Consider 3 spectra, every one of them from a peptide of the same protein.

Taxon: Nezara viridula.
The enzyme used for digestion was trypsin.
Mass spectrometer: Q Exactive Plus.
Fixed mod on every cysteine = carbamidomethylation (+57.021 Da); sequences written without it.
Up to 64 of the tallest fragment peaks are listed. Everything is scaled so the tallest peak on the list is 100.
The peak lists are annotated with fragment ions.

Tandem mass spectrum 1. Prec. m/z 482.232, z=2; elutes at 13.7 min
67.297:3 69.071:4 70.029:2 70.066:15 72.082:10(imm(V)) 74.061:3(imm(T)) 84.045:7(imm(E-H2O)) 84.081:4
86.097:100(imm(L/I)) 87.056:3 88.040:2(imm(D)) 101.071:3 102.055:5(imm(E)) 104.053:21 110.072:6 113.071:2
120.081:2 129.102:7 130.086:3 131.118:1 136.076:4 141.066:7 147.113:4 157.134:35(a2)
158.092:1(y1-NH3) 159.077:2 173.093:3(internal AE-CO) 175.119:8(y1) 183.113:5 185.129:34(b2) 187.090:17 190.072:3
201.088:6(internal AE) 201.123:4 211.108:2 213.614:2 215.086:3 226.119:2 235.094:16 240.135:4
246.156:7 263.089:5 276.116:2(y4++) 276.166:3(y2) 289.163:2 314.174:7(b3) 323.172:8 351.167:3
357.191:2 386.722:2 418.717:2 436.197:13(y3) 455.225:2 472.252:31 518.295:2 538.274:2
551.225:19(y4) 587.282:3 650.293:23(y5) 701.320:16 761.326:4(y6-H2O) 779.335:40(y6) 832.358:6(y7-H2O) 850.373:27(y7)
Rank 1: IAEVDCTR
Confidence: 0.99
Other candidates: -

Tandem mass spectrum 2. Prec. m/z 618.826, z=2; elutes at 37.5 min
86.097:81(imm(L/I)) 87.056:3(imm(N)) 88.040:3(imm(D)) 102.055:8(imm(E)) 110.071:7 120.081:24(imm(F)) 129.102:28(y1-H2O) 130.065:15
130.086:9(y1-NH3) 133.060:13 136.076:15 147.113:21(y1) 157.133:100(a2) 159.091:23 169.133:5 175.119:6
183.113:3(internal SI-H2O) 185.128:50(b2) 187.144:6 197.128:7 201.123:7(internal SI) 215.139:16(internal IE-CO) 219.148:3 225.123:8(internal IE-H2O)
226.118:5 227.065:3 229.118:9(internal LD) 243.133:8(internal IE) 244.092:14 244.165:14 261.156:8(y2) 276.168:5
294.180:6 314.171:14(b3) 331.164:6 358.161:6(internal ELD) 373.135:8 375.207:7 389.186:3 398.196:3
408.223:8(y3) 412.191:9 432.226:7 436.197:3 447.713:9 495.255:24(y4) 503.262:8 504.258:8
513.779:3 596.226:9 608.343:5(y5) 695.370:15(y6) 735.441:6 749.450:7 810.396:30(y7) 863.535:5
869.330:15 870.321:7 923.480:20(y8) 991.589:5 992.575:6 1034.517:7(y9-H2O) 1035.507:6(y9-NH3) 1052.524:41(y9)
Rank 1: AIELDSISFNK
Confidence: 0.99
Other candidates: -

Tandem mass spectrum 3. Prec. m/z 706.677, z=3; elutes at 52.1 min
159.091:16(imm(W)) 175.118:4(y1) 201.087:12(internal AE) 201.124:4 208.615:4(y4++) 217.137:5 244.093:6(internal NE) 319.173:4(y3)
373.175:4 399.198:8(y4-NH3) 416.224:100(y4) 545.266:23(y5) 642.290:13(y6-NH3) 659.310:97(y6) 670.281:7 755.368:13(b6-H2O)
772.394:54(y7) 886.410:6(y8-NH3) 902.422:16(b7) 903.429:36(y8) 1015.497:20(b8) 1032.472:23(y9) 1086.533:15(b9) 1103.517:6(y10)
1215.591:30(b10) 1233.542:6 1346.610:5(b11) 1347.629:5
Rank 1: LKDTWEELAEMLNEPGSR
Confidence: 0.99
Other candidates: -

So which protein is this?
Thioredoxin domain-containing protein (NEZAVI_LOCUS14446, A0A9P0HPF7).

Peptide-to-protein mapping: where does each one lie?
AIELDSISFNK (35-45), LKDTWEELAEMLNEPGSR (67-84), IAEVDCTR (330-337).

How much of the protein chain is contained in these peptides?
Covered residues: 37/391 (9%).